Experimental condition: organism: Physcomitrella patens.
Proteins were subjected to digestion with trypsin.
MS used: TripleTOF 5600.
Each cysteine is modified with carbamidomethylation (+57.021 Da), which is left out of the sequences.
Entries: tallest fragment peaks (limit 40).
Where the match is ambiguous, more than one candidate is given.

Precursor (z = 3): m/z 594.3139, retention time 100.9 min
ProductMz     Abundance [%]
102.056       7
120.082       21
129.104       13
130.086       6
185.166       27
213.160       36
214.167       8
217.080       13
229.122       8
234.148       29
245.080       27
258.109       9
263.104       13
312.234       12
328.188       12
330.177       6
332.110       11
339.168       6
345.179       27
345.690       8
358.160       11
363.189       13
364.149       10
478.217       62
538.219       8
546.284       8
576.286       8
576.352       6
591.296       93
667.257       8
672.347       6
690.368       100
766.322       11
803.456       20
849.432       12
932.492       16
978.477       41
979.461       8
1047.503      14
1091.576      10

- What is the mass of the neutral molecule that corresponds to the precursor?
  In daltons, 1779.920, from (m/z − 1.00728) × 3.

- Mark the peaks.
  immonium E (102.056) | immonium F (120.082) | y1-H2O+ (129.104) | y1-NH3+ (130.086) | a2+ (185.166) | b2+ (213.160) | y2+ (234.148) | DE internal (245.080) | FD internal (263.104) | b3+ (312.234) | VLD internal (328.188) | DES internal (332.110) | y3-H2O+ (345.179) | y6++ (345.690) | DEI internal (358.160) | y3+ (363.189) | TFD internal (364.149) | y4+ (478.217) | y5+ (591.296) | y6-H2O+ (672.347) | y6+ (690.368) | y7+ (803.456) | b8+ (849.432) | y8+ (932.492) | b9+ (978.477) | y9+ (1047.503) | b10+ (1091.576)

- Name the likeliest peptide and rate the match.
  1. IVVSSTFDEIVLDESK: 0.99